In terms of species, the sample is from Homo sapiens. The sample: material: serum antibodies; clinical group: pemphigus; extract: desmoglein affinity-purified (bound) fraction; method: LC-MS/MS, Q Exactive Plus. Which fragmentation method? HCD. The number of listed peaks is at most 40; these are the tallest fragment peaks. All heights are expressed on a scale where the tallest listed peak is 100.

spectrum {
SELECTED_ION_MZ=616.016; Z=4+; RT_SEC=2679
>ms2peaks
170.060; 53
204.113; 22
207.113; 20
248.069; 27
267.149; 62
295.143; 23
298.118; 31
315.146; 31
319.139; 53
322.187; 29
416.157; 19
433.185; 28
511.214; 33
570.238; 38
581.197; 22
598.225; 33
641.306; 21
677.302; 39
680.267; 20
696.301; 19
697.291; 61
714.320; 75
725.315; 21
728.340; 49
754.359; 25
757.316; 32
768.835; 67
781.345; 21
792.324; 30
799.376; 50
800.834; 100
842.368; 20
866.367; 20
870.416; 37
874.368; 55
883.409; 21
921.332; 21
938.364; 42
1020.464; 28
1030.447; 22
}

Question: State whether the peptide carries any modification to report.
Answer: Yes, it carries carbamidomethylation on C9 and oxidation on M12.

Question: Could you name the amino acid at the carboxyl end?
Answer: Tyrosine, written Y.

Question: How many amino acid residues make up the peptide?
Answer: 20 residues long.

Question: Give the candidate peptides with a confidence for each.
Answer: WQEGNVFSC(+57.02)SVM(+15.99)HEALHNHY
How sure: 99%

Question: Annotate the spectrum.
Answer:
* 319.139 = y(2)
* 433.185 = y(3)
* 570.238 = y(4)
* 754.359 = y(6)
* 883.409 = y(7)
* 295.143 = y(7)³⁺
* 1020.464 = y(8)
* 677.302 = y(11)²⁺
* 757.316 = y(12)²⁺
* 800.834 = y(13)²⁺
* 874.368 = y(14)²⁺
* 315.146 = b(2)
* 714.320 = b(6)
* 416.157 = y(3)-NH3
* 866.367 = y(7)-NH3
* 725.315 = y(12)-CH4SO²⁺
* 768.835 = y(13)-CH4SO²⁺
* 792.324 = y(13)-NH3²⁺
* 842.368 = y(14)-CH4SO²⁺
* 298.118 = b(2)-NH3
* 598.225 = b(5)-NH3
* 696.301 = b(6)-H2O
* 697.291 = b(6)-NH3
* 248.069 = internal SC(+57.02)
* 322.187 = internal ALH

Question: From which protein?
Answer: Immunoglobulin heavy constant gamma 4 (IGHG4, P01861), residues 297 to 316.

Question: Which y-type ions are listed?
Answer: y2, y3, y4, y6, y7, y8, y11, y12, y13 and y14.